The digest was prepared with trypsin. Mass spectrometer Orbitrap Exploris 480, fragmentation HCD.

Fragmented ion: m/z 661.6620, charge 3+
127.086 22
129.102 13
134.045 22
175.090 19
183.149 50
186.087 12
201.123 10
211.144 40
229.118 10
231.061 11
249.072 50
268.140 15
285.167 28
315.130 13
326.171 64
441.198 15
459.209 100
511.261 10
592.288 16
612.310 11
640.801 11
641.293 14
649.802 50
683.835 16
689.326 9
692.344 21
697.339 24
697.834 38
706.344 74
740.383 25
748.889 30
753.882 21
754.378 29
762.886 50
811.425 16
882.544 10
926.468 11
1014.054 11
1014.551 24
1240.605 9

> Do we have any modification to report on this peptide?
Nope.

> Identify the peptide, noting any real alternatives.
QRPETKADQEDLLPLDD, 99%

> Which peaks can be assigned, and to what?
134.045 [y(1)] | 249.072 [y(2)] | 459.209 [y(4)] | 285.167 [b(2)] | 511.261 [b(4)] | 612.310 [b(5)] | 926.468 [b(8)] | 592.288 [b(10)++] | 649.802 [b(11)++] | 706.344 [b(12)++] | 762.886 [b(13)++] | 231.061 [y(2)-H2O] | 441.198 [y(4)-H2O] | 268.140 [b(2)-NH3] | 640.801 [b(11)-H2O++] | 641.293 [b(11)-NH3++] | 697.339 [b(12)-H2O++] | 697.834 [b(12)-NH3++] | 753.882 [b(13)-H2O++] | 754.378 [b(13)-NH3++] | 183.149 [internal-LP-CO] | 201.123 [internal-DL-CO] | 211.144 [internal-LP] | 229.118 [internal-DL] | 315.130 [internal-ADQ] | 326.171 [internal-PLD]

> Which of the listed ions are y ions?
y1, y2 and y4.

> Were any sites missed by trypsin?
Missed after K6; count 1.